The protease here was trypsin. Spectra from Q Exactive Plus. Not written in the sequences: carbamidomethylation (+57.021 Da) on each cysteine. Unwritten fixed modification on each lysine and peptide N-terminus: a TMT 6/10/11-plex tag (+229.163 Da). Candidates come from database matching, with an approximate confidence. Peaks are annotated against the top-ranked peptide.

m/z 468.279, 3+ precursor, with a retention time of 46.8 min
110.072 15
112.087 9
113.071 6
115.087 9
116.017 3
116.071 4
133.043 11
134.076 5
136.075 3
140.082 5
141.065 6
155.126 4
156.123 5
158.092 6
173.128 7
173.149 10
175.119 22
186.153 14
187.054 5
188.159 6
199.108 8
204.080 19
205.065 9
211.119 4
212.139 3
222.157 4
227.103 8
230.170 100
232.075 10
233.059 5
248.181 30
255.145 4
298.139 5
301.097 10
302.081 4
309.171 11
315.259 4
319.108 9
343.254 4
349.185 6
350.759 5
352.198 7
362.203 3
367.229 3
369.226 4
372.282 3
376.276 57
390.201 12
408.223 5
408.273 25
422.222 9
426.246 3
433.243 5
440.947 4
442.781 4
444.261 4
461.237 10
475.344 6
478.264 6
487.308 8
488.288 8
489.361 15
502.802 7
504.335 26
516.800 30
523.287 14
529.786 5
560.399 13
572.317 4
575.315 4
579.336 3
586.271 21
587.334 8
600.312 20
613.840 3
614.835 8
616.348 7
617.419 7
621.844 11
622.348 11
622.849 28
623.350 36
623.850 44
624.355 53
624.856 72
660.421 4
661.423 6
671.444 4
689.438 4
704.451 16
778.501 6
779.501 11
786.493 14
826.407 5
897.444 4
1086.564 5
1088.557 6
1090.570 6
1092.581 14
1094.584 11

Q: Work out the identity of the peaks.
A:
y1 376.276
y2 489.361
y3 560.399
y4 689.438
y5 786.493
b1 390.201
b2 461.237
b3 2+ 309.171
b5 2+ 422.222
b3-NH3 600.312
b4-NH3 2+ 349.185
b5-NH3 826.407
b6-NH3 897.444
a1 362.203
a2 433.243
imm(R-NH3) 112.087
imm(C(cam)) 133.043
cleaved tag 230.170

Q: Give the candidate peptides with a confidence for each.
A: CARPEALK (0.99)

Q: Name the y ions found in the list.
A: y1, y2, y3, y4 and y5.

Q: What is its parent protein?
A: Leucine rich alpha-2-glycoprotein 1 (LRG1, A0A8I3NTN1), residues 336 to 343; number of other genes with the same peptide: 1.